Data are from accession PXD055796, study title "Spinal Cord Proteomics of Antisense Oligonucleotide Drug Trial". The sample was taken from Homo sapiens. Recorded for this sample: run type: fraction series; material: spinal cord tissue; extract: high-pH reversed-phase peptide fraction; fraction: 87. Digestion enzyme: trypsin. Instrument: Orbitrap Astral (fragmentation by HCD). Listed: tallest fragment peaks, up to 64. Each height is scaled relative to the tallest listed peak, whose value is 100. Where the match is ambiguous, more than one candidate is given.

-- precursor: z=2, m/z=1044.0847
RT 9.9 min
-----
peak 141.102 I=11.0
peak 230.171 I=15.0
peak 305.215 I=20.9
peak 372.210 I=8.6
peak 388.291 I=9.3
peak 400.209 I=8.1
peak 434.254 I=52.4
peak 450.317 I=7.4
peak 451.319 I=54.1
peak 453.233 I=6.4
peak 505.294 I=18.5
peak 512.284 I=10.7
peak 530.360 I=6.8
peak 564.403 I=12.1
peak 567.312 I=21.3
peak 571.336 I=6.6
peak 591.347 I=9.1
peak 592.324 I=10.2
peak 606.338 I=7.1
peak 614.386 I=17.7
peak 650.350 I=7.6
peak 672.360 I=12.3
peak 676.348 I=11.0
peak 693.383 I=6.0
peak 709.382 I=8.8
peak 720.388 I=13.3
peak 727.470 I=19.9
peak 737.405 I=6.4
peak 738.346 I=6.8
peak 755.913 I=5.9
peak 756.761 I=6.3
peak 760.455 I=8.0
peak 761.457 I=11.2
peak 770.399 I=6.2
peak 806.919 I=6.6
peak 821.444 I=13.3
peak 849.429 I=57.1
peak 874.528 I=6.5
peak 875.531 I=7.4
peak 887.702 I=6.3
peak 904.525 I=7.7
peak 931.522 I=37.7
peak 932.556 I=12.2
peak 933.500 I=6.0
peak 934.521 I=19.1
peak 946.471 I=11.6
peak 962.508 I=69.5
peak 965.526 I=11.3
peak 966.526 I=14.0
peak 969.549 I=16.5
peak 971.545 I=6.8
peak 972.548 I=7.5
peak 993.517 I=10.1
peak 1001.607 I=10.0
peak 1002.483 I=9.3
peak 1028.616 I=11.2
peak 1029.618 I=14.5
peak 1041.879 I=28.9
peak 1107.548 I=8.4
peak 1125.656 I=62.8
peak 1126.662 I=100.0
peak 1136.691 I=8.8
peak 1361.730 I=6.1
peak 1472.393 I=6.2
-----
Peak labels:
451.32 → y1
614.39 → y2
727.47 → y3
874.53 → y4
1028.62 → y6
1125.66 → y7
434.25 → b1
505.29 → b2
592.32 → b3
720.39 → b4
849.43 → b5
962.51 → b6
934.52 → a6
512.28 → PPGFL internal
305.22 → whole tag
Top candidate: (+304.21)-EASQELPPGFLYK(+304.21) (confidence 0.99)
Mods: a TMTpro tag on the N-terminus and a TMTpro tag on K13
Formula: C85[13C]14H153N17[15N]4O27
Calculated monoisotopic mass: 2086.1596 Da
Bond coverage: 11 of 12
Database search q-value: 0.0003
Protein match: Amphiphysin (AMPH, P49418)
Location: 614-626
Stretches of unproven order: P8-G9